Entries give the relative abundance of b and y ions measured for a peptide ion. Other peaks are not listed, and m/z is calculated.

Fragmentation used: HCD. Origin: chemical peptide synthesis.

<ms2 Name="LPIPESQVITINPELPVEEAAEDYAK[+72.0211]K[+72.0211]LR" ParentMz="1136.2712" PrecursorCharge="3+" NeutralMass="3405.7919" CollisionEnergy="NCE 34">
<mz>175.119 211.144 288.203 324.228 488.319 550.324 688.435 759.472 765.414 864.483 881.947 922.536 977.567 1037.563 1078.614 1166.605 1191.698 1237.642 1305.741 1308.679 1321.700 1437.722 1531.837 1566.765 1644.921 1665.833 1762.886 1875.970</mz>
<i>57 21 35 9 56 8 43 39 19 68 9 75 48 60 31 73 24 87 42 53 3 40 5 34 6 12 100 7</i>
<annotation>"y(1)" "b(2)" "y(2)" "b(3)" "y(3)" "b(5)" "y(4)" "y(5)" "b(7)" "b(8)" "y(14)++" "y(6)" "b(9)" "y(7)" "b(10)" "y(8)" "b(11)" "y(9)" "b(12)" "y(10)" "y(22)++" "y(11)" "b(14)" "y(12)" "b(15)" "y(13)" "y(14)" "y(15)"</annotation>
</ms2>

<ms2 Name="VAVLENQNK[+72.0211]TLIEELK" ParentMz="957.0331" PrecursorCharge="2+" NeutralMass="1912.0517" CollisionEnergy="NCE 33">
<mz>147.113 171.113 260.197 270.181 383.265 389.239 512.308 518.282 626.351 631.366 701.383 744.450 754.409 845.498 868.452 1045.614 1068.568 1159.657 1169.616 1287.715 1401.758 1530.801 1643.885 1742.953</mz>
<i>21 97 36 100 11 20 7 67 5 50 2 34 7 54 4 26 6 48 3 20 54 33 19 3</i>
<annotation>"y(1)" "b(2)" "y(2)" "b(3)" "b(4)" "y(3)" "b(5)" "y(4)" "b(6)" "y(5)" "y(11)++" "y(6)" "b(7)" "y(7)" "b(8)" "y(8)" "b(9)" "y(9)" "b(10)" "y(10)" "y(11)" "y(12)" "y(13)" "y(14)"</annotation>
</ms2>

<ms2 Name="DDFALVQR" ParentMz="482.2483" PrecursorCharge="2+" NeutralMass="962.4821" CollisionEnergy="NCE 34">
<mz>175.119 231.061 303.178 378.130 402.246 449.167 515.330 586.367 733.436</mz>
<i>100 12 17 10 64 5 38 46 15</i>
<annotation>"y(1)" "b(2)" "y(2)" "b(3)" "y(3)" "b(4)" "y(4)" "y(5)" "y(6)"</annotation>
</ms2>